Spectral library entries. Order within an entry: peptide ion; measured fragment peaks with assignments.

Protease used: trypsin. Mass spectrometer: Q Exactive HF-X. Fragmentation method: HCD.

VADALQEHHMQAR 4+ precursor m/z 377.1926
517.2452 = 999; 276.1701 = 784; 510.2361 = 618 y8-NH3 2+; 575.2892 = 568 y9 2+; 610.8094 = 511 y10 2+
159.0785 = 508 int. AD-CO; 187.0737 = 498 int. AD; 110.0729 = 477 H immonium; 642.3214 = 448 y5; 509.7418 = 386 y8-H2O 2+
143.1198 = 369 a2; 505.2616 = 360 y4; 618.3295 = 358; 141.0677 = 338; 519.2543 = 329
508.7328 = 288; 518.7471 = 287 y8 2+; 390.1949 = 280 y6 2+; 619.3127 = 271; 668.3253 = 262 y11 2+
460.2223 = 253; 258.1115 = 233 int. QE; 459.7296 = 210; 779.3841 = 205 y6; 175.1209 = 204 y1
301.1330 = 184; 520.2428 = 184; 157.1357 = 177 int. AL-CO; 250.1225 = 153; 298.9436 = 153
374.2191 = 151 y3; 316.9540 = 149; 415.1774 = 148; 454.7180 = 148 y7 2+; 465.2158 = 148
321.6661 = 145 y5 2+; 171.1149 = 140 b2; 508.2426 = 127; 500.2227 = 123; 445.7132 = 119 y7-H2O 2+
286.1443 = 112 b3; 908.4316 = 111 y7; 136.0775 = 109; 756.3739 = 108; 101.0726 = 104 Q immonium
383.8613 = 102 y9 3+; 416.1596 = 100; 499.7265 = 98; 576.2856 = 92; 557.7730 = 89
755.3946 = 88; 501.2330 = 86; 758.3184 = 84; 129.1044 = 83; 242.1524 = 82 int. LQ
514.2482 = 80; 251.1064 = 79; 357.1856 = 77 b4; 397.1639 = 75; 267.1104 = 73 int. EH
325.1902 = 71; 481.2089 = 71; 185.1308 = 68 int. AL; 115.0883 = 68
ID confidence: 0.99

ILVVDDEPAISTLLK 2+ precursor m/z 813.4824
263.1058 = 999; 235.1107 = 774; 376.1910 = 477; 708.3319 = 367; 120.0825 = 324
260.2000 = 294 y2; 227.1783 = 288 b2; 577.2904 = 255; 821.4167 = 238; 147.1146 = 179 y1
199.1829 = 171 a2; 974.9638 = 167; 1031.5050 = 149; 1201.6439 = 117 y11; 1050.5278 = 113
1300.7106 = 105 y12; 326.2477 = 103 b3; 847.4016 = 96; 375.2287 = 93; 842.5447 = 92 y8
230.1162 = 86; 490.2592 = 82; 1241.5977 = 81; 949.4783 = 81; 129.1039 = 79 y1-H2O
449.1376 = 75; 130.0882 = 74 y1-NH3; 932.4527 = 73; 318.0975 = 69; 522.2379 = 64
1240.5961 = 62; 1088.5538 = 61; 651.2812 = 61; 300.9427 = 57; 562.2247 = 56
946.4586 = 55; 101.0727 = 54; 110.0730 = 53; 1223.5905 = 53; 1197.5919 = 52
965.9548 = 52; 1556.7292 = 50; 1298.6431 = 49; 1139.5518 = 47; 1222.5908 = 47
348.1959 = 46; 982.4438 = 45; 1427.6959 = 44; 1128.5105 = 44; 752.3297 = 44
865.4172 = 43; 1399.7922 = 43 y13; 1022.4989 = 43; 635.3229 = 43; 171.1513 = 41
489.2760 = 41; 764.3672 = 41; 506.2803 = 40; 899.4011 = 38; 1387.6774 = 36
1088.0588 = 36; 433.2151 = 35; 976.4554 = 35; 1086.6099 = 35 y10
ID confidence: 0.99

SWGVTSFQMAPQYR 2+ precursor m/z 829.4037
563.3005 = 999 y4; 1228.5930 = 998 y10; 331.1440 = 855 b3; 274.1218 = 567 b2; 1127.5427 = 547 y9
634.3384 = 496 y5; 893.4398 = 491 y7; 246.1267 = 452 a2; 765.3795 = 445 y6; 1040.5103 = 380 y8
1384.6844 = 364 y12; 214.0849 = 270; 402.2180 = 223 a4; 130.0668 = 177; 187.0888 = 137
430.2137 = 127 b4; 175.1213 = 117 y1; 546.2762 = 106 y4-NH3; 132.0824 = 88; 258.1478 = 85 int. GVT
338.1860 = 83 y2; 531.2656 = 67 b5; 1327.6658 = 67 y11; 876.4138 = 67 y7-NH3; 115.0518 = 63
159.0933 = 62 W immonium; 129.1039 = 56 int. GV-CO; 327.1707 = 54; 513.2514 = 50 b5-H2O; 244.1119 = 47 int. WG
300.9244 = 44; 136.5055 = 42; 503.2667 = 42 a5; 582.2713 = 42; 600.2841 = 39 b6-H2O
1211.5725 = 39 y10-NH3; 120.0821 = 38 F immonium; 201.1262 = 38 int. VT; 318.1484 = 37; 276.1375 = 36 int. FQ
414.1831 = 36; 875.4197 = 36 b8-H2O; 226.1213 = 35 int. PQ; 157.0990 = 35 int. GV; 547.2456 = 32
412.2023 = 31 b4-H2O; 1210.5767 = 31 y10-H2O; 432.1942 = 30; 747.3553 = 30 b7-H2O; 313.1329 = 30 b3-H2O
426.2178 = 29; 478.2144 = 29 int. FQMA; 618.3007 = 27 b6; 617.3134 = 26 y5-NH3; 343.1786 = 25 int. WGV
384.2082 = 25; 466.2476 = 25 y3; 240.1370 = 25 int. GVT-H2O; 464.2172 = 24 int. TSFQ; 171.0785 = 24
296.1071 = 24; 729.3467 = 24; 363.1705 = 24 int. SFQ; 501.2155 = 24
ID confidence: 0.99

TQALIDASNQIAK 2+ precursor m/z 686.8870
262.0889 = 999; 301.1545 = 900 b3; 1112.5604 = 863; 230.1166 = 829 b2; 181.0631 = 696
1011.5124 = 592; 910.4627 = 549; 846.4425 = 541 y8; 959.5284 = 487 y9; 1143.6506 = 418 y11
248.1637 = 391; 170.0946 = 367; 129.1041 = 343 y1-H2O; 147.1148 = 302 y1; 119.0832 = 280
414.2399 = 258 b4; 1072.6149 = 235 y10; 245.0620 = 226; 823.4309 = 225; 361.2488 = 222
708.4024 = 222; 947.4257 = 204; 120.0824 = 201; 731.4138 = 192 y7; 198.0900 = 183
608.3024 = 177; 561.3329 = 169; 314.1752 = 165; 215.1421 = 163; 490.2946 = 162
195.0788 = 158; 678.3472 = 156; 677.8795 = 155 parent-H2O 2+; 182.0696 = 146; 946.5309 = 137
538.7733 = 137; 629.2924 = 132; 660.3781 = 118 y6; 363.1368 = 111; 1094.5458 = 110
218.1530 = 109 y2; 130.0882 = 109 y1-NH3; 818.4740 = 104; 136.0777 = 102; 243.1373 = 102
386.2482 = 89 a4; 655.3253 = 87; 461.2386 = 87; 446.1747 = 82; 299.1392 = 81
101.0725 = 79 Q immonium; 646.8136 = 78; 826.4558 = 78; 204.1367 = 77; 185.1306 = 76
233.1682 = 75; 345.1268 = 73; 638.2978 = 71; 1059.6218 = 71; 929.5122 = 70
331.2377 = 69 y3; 157.1358 = 69; 646.3078 = 65; 1130.6578 = 65
ID confidence: 0.99